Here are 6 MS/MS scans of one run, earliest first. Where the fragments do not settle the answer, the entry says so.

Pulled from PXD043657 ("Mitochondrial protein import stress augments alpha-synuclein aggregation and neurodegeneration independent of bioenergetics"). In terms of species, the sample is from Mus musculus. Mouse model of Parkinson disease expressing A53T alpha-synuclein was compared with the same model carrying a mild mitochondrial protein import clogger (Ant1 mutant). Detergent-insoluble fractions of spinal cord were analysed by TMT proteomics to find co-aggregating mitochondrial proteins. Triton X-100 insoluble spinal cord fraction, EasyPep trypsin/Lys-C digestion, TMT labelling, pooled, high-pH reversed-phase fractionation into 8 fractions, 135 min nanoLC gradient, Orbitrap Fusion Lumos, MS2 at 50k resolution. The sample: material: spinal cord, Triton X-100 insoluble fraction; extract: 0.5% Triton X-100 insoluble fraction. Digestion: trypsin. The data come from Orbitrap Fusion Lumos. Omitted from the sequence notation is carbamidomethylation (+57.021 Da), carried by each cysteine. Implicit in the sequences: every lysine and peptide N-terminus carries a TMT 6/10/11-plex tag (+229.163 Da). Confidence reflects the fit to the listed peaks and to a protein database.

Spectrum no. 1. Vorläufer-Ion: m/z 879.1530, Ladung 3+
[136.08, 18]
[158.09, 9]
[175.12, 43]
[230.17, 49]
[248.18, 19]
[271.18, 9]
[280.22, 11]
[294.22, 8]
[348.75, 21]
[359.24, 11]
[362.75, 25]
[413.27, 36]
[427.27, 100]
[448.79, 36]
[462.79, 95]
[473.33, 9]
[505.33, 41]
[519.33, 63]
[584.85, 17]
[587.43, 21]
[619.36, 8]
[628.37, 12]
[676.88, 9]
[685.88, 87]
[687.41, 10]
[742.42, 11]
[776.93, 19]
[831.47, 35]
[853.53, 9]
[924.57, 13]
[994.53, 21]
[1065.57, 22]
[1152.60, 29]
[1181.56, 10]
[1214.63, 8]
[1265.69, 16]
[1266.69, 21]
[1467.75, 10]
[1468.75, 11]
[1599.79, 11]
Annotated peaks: 175.12 is y1+ +R; 359.24 is y3+ +AL; 687.41 is y6+ +SIQ; 831.47 is y8+ +GS; 994.53 is y9+ +Y; 1065.57 is y10+ +A; 1152.60 is y11+ +S; 1265.69 is y12+ +L; 1467.75 is y14+ +SD; 587.43 is b1+ +K; 294.22 is b1++; 362.75 is b2++ +H; 853.53 is b3+ +E; 427.27 is b3++; 924.57 is b4+ +A; 462.79 is b4++; 519.33 is b5++ +L; 584.85 is b6++ +M; 628.37 is b7++ +S; 685.88 is b8++ +D; 742.42 is b9++ +L; 158.09 is y1-NH3+; 271.18 is y2-NH3+; 619.36 is b7-H2O++; 676.88 is b8-H2O++; 776.93 is b10-H2O++; 136.08 is immonium Y; 230.17 is cleaved tag; 1266.69 is y12+ M+1; 1468.75 is y14+ M+1
Best match: KHEALMSDLSAYGSSIQALR [99%]
Mods: only the fixed ones
Theoretical neutral mass: 2634.4205 Da
Precursor error: +6.3 ppm
Explained intensity: 80%
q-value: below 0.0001
Taxon: Mus musculus

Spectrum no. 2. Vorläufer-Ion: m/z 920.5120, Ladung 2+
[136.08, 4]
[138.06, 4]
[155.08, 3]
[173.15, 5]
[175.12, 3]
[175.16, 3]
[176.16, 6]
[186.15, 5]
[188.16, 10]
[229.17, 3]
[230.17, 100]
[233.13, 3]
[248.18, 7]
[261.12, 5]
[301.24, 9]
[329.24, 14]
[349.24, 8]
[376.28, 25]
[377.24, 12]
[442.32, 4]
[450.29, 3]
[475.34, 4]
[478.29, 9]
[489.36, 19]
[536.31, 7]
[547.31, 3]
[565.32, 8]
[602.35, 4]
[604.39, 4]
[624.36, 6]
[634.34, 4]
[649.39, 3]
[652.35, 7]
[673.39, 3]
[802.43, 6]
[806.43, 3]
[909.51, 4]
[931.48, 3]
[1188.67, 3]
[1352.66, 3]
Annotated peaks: 376.28 is y1+ +K; 489.36 is y2+ +L; 604.39 is y3+ +D; 1188.67 is y9+; 377.24 is b1+ +F; 478.29 is b2+ +T; 565.32 is b3+ +S; 652.35 is b4+ +S; 806.43 is b6+ +PG; 547.31 is b3-H2O+; 634.34 is b4-H2O+; 349.24 is a1+; 450.29 is a2+; 624.36 is a4+; 230.17 is cleaved tag
Best match: FTSSPGLSTEDLK [99%]
Mods: only the fixed ones
Theoretical neutral mass: 1839.0031 Da
Precursor error: +3.4 ppm
Explained intensity: 63%
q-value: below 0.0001
Taxon: Mus musculus

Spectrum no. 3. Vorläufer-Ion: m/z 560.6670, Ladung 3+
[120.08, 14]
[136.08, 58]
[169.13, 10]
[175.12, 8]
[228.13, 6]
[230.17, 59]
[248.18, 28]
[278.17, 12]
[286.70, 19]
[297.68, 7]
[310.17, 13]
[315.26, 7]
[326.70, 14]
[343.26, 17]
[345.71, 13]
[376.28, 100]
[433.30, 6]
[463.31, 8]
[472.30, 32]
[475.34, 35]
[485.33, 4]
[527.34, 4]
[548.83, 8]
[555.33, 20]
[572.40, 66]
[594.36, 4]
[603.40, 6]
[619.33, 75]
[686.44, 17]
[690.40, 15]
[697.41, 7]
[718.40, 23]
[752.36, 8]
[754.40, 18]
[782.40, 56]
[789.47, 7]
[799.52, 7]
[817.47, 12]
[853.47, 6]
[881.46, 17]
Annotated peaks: 376.28 is y1+ +K; 475.34 is y2+ +V; 572.40 is y3+ +P; 286.70 is y3++; 686.44 is y4+ +N; 799.52 is y5+ +L; 343.26 is b1+ +L; 472.30 is b2+ +E; 619.33 is b3+ +M[+15.9949]; 782.40 is b4+ +Y; 881.46 is b5+ +V; 555.33 is b3-CH4SO+; 718.40 is b4-CH4SO+; 817.47 is b5-CH4SO+; 315.26 is a1+; 754.40 is a4+; 853.47 is a5+; 228.13 is int(LN); 136.08 is immonium Y; 230.17 is cleaved tag
Best match: LEM[+15.9949]YVLNPVK [99%]
Mods: oxidation on M3
Theoretical neutral mass: 1678.9734 Da
Precursor error: +3.5 ppm
Explained intensity: 77%
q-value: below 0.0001
Taxon: Mus musculus

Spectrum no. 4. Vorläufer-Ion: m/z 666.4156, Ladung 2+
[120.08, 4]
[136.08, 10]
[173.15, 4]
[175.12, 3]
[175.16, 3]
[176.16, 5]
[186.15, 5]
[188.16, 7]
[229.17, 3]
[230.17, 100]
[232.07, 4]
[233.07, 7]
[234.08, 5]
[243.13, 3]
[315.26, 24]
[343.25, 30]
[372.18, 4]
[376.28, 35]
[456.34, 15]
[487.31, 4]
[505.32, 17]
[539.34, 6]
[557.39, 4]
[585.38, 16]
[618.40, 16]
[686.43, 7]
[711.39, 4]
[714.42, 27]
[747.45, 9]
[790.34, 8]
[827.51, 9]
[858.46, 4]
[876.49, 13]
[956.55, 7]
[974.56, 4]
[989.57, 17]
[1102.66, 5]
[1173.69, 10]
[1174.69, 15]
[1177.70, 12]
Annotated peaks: 376.28 is y1+ +K; 505.32 is y2+ +E; 618.40 is y3+ +I; 747.45 is y4+ +E; 876.49 is y5+ +E; 989.57 is y6+ +L; 343.25 is b1+ +I; 456.34 is b2+ +L; 585.38 is b3+ +E; 714.42 is b4+ +E; 827.51 is b5+ +I; 956.55 is b6+ +E; 487.31 is y2-H2O+; 315.26 is a1+; 557.39 is a3+; 686.43 is a4+; 243.13 is int(LE); 372.18 is int(LEE); 230.17 is cleaved tag
Best match: ILEEIEK [80%]; or ILEELEK [15%]

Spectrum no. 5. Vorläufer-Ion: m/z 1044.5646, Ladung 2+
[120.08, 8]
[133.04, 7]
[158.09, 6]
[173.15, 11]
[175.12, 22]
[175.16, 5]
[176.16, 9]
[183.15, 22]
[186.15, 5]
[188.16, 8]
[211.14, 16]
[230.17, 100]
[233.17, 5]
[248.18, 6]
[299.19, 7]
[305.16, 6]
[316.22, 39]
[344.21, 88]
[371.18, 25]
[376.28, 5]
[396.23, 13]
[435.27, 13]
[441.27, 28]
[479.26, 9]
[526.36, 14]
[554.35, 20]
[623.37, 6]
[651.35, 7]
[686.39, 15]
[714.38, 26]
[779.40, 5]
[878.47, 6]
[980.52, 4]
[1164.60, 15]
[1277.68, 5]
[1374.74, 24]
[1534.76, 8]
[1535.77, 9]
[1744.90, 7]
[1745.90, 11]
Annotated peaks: 175.12 is y1+ +R; 435.27 is y3+ +LF; 651.35 is y5+ +SE; 779.40 is y6+ +Q; 878.47 is y7+ +V; 1164.60 is y10+ +GQT; 1277.68 is y11+ +L; 1374.74 is y12+ +P; 1534.76 is y13+ +C; 1744.90 is y15+ +PL; 344.21 is b1+ +N; 441.27 is b2+ +P; 554.35 is b3+ +L; 714.38 is b4+ +C; 158.09 is y1-NH3+; 305.16 is y2-NH3+; 316.22 is a1+; 526.36 is a3+; 686.39 is a4+; 183.15 is int(PL-CO); 211.14 is int(PL); 371.18 is int(PLC); 396.23 is int(PLGQ); 120.08 is immonium F; 133.04 is immonium C(cam); 230.17 is cleaved tag; 1535.77 is y13+ M+1; 1745.90 is y15+ M+1
Best match: NPLCPLGQTVQSELFR [99%]
Mods: only the fixed ones
Theoretical neutral mass: 2087.1037 Da
Precursor error: +5.3 ppm
Explained intensity: 87%
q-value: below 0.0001
Taxon: Mus musculus

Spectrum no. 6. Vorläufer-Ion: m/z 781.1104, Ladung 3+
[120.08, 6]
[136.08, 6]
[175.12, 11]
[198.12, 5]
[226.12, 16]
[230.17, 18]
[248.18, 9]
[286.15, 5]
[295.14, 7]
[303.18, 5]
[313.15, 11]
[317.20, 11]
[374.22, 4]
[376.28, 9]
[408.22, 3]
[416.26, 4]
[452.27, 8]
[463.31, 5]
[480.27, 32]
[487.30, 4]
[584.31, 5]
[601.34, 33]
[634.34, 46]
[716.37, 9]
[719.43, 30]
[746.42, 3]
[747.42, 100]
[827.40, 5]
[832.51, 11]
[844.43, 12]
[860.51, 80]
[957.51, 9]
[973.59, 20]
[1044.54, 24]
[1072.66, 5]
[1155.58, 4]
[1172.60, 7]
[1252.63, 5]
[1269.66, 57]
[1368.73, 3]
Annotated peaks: 175.12 is y1+ +R; 303.18 is y2+ +Q; 416.26 is y3+ +L; 487.30 is y4+ +A; 601.34 is y5+ +N; 716.37 is y6+ +D; 844.43 is y7+ +Q; 957.51 is y8+ +I; 1044.54 is y9+ +S; 1172.60 is y10+ +Q; 1269.66 is y11+ +P; 1368.73 is y12+ +V; 317.20 is b1+ +S; 480.27 is b2+ +Y; 634.34 is b4+ +PG; 747.42 is b5+ +L; 860.51 is b6+ +L; 973.59 is b7+ +I; 1072.66 is b8+ +V; 286.15 is y2-NH3+; 584.31 is y5-NH3+; 827.40 is y7-NH3+; 1155.58 is y10-NH3+; 1252.63 is y11-NH3+; 452.27 is a2+; 719.43 is a5+; 832.51 is a6+; 198.12 is int(PQ-CO); 226.12 is int(PQ); 295.14 is int(PQS-H2O); 313.15 is int(PQS); 136.08 is immonium Y; 230.17 is cleaved tag
Best match: SYPGLLIVPQSIQDNALQR [99%]
Mods: only the fixed ones
Theoretical neutral mass: 2340.3004 Da
Precursor error: +3.8 ppm
Explained intensity: 94%
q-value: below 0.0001
Taxon: Mus musculus